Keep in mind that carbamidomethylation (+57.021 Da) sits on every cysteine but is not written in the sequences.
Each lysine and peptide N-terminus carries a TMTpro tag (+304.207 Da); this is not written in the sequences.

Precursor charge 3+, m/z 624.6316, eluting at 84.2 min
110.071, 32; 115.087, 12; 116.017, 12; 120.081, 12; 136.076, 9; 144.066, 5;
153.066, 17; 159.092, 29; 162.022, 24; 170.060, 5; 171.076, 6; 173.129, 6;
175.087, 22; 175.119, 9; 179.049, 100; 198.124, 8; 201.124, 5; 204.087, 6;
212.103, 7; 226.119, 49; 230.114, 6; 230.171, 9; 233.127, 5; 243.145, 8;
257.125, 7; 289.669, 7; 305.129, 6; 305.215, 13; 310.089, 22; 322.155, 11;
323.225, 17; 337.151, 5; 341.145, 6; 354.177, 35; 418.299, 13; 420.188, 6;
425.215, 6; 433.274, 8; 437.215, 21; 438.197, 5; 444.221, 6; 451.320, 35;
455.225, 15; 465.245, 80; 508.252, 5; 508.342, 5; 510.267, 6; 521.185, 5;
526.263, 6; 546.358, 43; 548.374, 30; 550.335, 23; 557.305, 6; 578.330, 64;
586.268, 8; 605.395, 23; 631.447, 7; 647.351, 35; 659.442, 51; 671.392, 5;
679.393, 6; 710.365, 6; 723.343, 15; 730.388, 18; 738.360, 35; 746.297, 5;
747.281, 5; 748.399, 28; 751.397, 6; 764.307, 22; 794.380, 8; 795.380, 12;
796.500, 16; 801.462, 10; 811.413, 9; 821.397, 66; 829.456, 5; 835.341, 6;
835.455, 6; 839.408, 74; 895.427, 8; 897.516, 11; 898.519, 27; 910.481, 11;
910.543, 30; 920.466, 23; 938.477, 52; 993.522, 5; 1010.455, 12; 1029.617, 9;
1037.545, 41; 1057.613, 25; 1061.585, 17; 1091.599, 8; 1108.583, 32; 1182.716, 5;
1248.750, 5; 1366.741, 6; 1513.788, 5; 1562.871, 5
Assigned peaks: {"179.049": "y1 +C", "310.089": "y2 +M", "764.307": "y6", "835.341": "y7 +A", "465.245": "b1 +C", "578.330": "b2 +I", "738.360": "b3 +C", "839.408": "b4 +T", "938.477": "b5 +V", "1037.545": "b6 +V", "1108.583": "b7 +A", "521.185": "y4-H2O", "746.297": "y6-H2O", "747.281": "y6-NH3", "821.397": "b4-H2O", "920.466": "b5-H2O", "550.335": "a2", "710.365": "a3", "811.413": "a4", "910.481": "a5", "354.177": "internal PQQ", "425.215": "internal APQQ", "455.225": "internal PQQT", "586.268": "internal PQQTM", "305.215": "whole tag"}
Peptide: CICTVVAPQQTMC
Match probability: 99%
Theoretical neutral mass: 1870.8734 Da; Explained intensity: 43%; Species: Rattus norvegicus; Measured neutral mass: 1870.873 Da; Specificity: one end was not made by the enzyme; Residues the ladder does not order: P8-T11

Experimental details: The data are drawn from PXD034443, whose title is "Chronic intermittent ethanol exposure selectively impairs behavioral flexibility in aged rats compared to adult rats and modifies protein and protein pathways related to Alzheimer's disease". The sample comes from Rattus norvegicus. Recorded for this sample: material: hippocampus; time: young adult (8 weeks old at start); tmt mix: ethanol gavage and water gavage rats; fraction: 3. For digestion, trypsin was used. Instrument used: Q Exactive HF.